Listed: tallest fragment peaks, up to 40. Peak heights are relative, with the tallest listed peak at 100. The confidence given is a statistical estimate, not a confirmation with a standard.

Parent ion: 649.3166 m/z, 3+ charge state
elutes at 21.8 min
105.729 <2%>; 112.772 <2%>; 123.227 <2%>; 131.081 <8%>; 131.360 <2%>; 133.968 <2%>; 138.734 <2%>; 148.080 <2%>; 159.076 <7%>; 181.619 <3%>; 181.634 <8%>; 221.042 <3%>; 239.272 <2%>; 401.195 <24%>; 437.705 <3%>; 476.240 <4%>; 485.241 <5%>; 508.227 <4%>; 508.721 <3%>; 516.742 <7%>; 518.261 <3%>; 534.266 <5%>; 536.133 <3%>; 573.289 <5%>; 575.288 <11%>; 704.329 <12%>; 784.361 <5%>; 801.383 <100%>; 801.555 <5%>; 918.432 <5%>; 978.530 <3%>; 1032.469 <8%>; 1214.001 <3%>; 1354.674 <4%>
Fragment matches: 575.288: y5, 704.329: y6, 801.383: y7, 401.195: y7^2+, 1354.674: y12, 159.076: b2, 918.432: b9, 1032.469: b10, 516.742: b10^2+, 573.289: b11^2+, 784.361: y7-17, 508.227: b10-17^2+, 131.081: a2
Possible peptides:
* SAGTM[Oxidation]KPTQNLPEGQQSR - 90%
Modified residues: oxidation on M5
Error: -2.2 ppm
Bonds covered: 7 of 17
Source protein: Rhodanese-like domain-containing protein 14, chloroplastic (At4g27700, Q94A65)
Protein's organism: Arabidopsis thaliana
Observed mass: 1944.928 Da
Peptide ends: one end was not made by the enzyme

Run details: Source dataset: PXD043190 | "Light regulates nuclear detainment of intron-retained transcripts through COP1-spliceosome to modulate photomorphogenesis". Source species: Arabidopsis thaliana. Experimental condition: genotype: DCS2 overexpression (YFP tag); treatment: immunoprecipitation bait DCS2 (YFP tag). Cleavage enzyme: trypsin. Instrument: Orbitrap Fusion, HCD.